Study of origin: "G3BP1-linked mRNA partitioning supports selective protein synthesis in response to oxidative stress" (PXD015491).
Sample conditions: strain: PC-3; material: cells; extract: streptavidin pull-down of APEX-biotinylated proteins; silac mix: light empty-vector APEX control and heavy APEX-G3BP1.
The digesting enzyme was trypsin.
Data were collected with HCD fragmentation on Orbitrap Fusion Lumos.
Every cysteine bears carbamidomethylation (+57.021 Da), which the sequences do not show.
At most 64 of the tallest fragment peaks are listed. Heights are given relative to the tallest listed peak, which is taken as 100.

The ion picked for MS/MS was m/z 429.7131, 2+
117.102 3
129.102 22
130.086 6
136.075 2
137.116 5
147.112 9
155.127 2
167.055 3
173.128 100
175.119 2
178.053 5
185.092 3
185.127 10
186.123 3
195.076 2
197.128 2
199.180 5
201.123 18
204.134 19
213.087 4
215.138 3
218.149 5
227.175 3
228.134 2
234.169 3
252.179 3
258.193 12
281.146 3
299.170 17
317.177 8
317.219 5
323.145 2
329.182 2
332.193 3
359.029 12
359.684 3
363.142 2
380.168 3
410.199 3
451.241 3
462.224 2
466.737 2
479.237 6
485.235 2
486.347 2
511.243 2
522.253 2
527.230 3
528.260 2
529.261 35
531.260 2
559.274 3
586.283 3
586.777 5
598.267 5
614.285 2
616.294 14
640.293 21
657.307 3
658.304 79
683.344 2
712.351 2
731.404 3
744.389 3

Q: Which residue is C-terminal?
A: Arginine, i.e. R.

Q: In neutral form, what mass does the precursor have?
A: 857.412 Da, i.e. (m/z − 1.00728) × 2.

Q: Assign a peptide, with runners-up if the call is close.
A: SLETENR[+10.0083] [90%]

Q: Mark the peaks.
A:
173.128  a2
185.127  y1
201.123  b2
299.170  y2
410.199  y3-H2O
529.261  y4
640.293  y5-H2O
658.304  y5

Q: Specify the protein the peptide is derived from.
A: Keratin, type I cytoskeletal 18 (KRT18, P05783), residues 100 to 106.